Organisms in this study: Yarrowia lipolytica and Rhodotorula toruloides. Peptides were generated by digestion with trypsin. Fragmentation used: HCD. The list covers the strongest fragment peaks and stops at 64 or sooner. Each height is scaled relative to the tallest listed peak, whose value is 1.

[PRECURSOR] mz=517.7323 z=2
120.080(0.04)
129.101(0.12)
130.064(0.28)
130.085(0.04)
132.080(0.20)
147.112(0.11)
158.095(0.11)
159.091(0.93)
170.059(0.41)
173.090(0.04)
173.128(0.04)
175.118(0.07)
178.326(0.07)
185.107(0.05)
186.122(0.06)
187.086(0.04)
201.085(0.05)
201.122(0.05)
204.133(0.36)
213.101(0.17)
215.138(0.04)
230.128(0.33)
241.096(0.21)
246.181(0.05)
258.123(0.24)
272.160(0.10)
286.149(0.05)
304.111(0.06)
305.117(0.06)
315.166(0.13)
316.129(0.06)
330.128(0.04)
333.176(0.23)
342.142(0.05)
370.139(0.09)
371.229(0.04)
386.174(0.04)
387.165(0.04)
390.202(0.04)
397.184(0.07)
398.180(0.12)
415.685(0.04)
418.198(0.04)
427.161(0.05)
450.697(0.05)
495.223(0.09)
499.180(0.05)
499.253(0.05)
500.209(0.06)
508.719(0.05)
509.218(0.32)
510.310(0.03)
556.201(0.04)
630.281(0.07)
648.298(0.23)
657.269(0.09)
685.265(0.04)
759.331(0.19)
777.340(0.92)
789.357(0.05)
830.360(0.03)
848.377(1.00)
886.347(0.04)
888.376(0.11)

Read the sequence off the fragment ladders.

Neutral precursor mass: 1033.450 Da, from m/z 517.7323 at charge 2+.

Series: y; read from: C-terminus; start: water plus a proton (19.018):
y1 147.112: +128.094 = K
y2 204.133: +57.021 = G
y3 333.176: +129.043 = E
y5 648.298: +315.122 = maybe E + W; order not shown
y6 777.340: +129.042 = E
y7 848.377: +71.037 = A
What remains between the final y ion and the whole peptide (MH+)? 186.08 = W

For the b series, read from the N-terminus and start from a proton (1.007):
b2 258.123: +257.116 = maybe A + W, or E + Q; order not shown
b3 387.165: +129.042 = E

Together the steps give WAE[gap 315.122]EGK, with each open stretch written as its mass.

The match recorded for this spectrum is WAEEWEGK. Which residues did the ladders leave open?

The gap of 315.122 is EW, calculated 315.122.
Total: 1033.451 Da calculated, 1033.450 Da from the precursor.

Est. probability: 99%
Peak annotations: 129.101 y1-H2O; 130.085 y1-NH3; 147.112 y1; 159.091 immonium W; 173.090 internal-AE-CO; 186.122 y2-H2O; 201.085 internal-AE; 204.133 y2; 230.128 a2; 258.123 b2; 315.166 y3-H2O; 316.129 internal-EW; 330.128 internal-AEE; 333.176 y3; 387.165 b3; 415.685 y7-H2O^2; 508.719 precursor-H2O^2; 509.218 precursor-NH3^2; 630.281 y5-H2O; 648.298 y5; 759.331 y6-H2O; 777.340 y6; 830.360 y7-H2O; 848.377 y7